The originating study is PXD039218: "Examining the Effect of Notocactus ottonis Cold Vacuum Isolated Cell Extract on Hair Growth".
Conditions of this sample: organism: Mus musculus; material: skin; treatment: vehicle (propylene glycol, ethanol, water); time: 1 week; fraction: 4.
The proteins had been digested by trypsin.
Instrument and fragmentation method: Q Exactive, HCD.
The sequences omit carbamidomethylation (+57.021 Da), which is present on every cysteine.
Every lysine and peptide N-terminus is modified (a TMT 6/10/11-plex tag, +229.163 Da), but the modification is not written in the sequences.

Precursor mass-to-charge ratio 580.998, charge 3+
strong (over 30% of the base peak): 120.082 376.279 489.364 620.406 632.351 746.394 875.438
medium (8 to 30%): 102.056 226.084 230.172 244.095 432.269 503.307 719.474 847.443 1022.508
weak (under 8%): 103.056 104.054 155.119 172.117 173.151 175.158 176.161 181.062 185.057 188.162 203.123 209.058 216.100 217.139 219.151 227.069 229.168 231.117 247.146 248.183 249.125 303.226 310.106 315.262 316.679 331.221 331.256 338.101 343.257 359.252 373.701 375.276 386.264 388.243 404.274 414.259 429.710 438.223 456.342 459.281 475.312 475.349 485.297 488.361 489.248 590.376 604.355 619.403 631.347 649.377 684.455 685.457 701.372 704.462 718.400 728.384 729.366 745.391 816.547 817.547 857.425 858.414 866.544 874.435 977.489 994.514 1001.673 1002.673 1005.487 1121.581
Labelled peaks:
376.279: y1
489.364: y2
620.406: y3
719.474: y4
866.544: y5
331.221: b1
432.269: b2
503.307: b3
632.351: b4
746.394: b5
875.438: b6
1022.508: b7
1121.581: b8
359.252: y1-NH3
414.259: b2-H2O
485.297: b3-H2O
728.384: b5-H2O
729.366: b5-NH3
857.425: b6-H2O
858.414: b6-NH3
1005.487: b7-NH3
303.226: a1
404.274: a2
475.312: a3
604.355: a4
718.400: a5
847.443: a6
994.514: a7
203.123: internal VM-CO
216.100: internal EN-CO
219.151: internal FV-CO
226.084: internal EN-H2O
231.117: internal VM
244.095: internal EN
247.146: internal FV
102.056: E immonium
104.054: M immonium
120.082: F immonium
230.172: whole tag
Peptide: TTAENEFVMLK
Reliability: 0.99
Modifications: only the fixed ones
Elemental formula: C72[13C]8H131N15[15N]2O23S
Matched intensity: 86%
Neutral mass: 1739.972 Da
Order not shown by the fragments: none